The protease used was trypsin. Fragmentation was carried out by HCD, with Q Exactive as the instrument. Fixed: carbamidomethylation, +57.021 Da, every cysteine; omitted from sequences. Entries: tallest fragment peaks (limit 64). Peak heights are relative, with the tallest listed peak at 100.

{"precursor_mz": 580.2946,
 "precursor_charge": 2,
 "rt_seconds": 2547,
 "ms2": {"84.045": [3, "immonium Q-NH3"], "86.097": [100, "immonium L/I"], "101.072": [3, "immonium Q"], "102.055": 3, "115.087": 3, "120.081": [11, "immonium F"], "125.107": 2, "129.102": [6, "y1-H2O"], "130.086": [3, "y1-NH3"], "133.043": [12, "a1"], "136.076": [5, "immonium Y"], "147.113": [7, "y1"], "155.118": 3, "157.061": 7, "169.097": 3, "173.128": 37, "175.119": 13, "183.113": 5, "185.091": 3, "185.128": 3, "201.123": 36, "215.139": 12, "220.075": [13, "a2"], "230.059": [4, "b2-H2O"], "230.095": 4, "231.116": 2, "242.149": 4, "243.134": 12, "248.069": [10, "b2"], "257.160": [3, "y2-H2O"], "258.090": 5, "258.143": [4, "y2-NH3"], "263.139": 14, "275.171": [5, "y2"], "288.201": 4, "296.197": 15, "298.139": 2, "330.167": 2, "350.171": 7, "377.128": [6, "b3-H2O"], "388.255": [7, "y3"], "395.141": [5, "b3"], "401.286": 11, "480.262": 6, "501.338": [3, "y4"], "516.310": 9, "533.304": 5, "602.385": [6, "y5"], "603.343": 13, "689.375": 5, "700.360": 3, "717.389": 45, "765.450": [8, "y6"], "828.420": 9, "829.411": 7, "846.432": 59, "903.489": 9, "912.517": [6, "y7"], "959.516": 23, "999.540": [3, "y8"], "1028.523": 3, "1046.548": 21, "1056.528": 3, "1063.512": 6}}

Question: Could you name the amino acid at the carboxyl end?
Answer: It is lysine (K).

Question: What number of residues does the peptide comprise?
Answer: Number of residues: 9.

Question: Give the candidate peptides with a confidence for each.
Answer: CSFYTILQK (0.99)
Likely co-fragmented peptide: LSIENSDLLR, charge 2, m/z 580.32; its peaks: 175.119 = y1 | 201.123 = b2 | 288.201 = y2 | 401.286 = y3 | 516.310 = y4 | 603.343 = y5 | 717.389 = y6 | 846.432 = y7 | 959.516 = y8 | 1046.548 = y9